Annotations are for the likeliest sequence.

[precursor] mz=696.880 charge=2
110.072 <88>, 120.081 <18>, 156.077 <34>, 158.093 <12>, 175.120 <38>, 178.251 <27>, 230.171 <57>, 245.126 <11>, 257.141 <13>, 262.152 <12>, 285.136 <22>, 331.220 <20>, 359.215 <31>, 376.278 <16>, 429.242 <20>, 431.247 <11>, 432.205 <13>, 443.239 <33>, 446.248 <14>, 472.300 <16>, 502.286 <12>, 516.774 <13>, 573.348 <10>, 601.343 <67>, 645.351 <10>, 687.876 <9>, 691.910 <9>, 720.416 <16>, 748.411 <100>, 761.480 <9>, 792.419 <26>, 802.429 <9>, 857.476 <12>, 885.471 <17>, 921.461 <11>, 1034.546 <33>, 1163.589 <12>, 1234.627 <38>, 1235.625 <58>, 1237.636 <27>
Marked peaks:
y1	175.120
y2	262.152
y5	645.351
y6	792.419
y7	921.461
y8	1034.546
b1	359.215
b2	472.300
b3	601.343
b4	748.411
b5	885.471
b5²⁺	443.239
b6²⁺	516.774
y1-NH3	158.093
y2-NH3	245.126
a1	331.220
a3	573.348
a4	720.416
a5	857.476
precursor-H2O²⁺	687.876
int(FH-CO)	257.141
int(FH)	285.136
int(FHF)	432.205
Imm-H	110.072
Imm-F	120.081
tag ion	230.171
Top hit: [TMT6plex]-ELEFHFVSR
Probability correct: 0.99
Competing matches: nothing close
Modifications: a TMT 6/10/11-plex tag on the N-terminus
Molecular formula: C62[13C]4H98N15[15N]O17
Taxon: Desulfitobacterium hafniense
Observed mass: 1391.745 Da

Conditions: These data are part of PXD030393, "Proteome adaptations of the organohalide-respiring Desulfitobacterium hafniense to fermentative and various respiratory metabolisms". The sample originates from Desulfitobacterium hafniense DCB-2. The peptides result from digestion with trypsin. Setup: Orbitrap Fusion Lumos, HCD.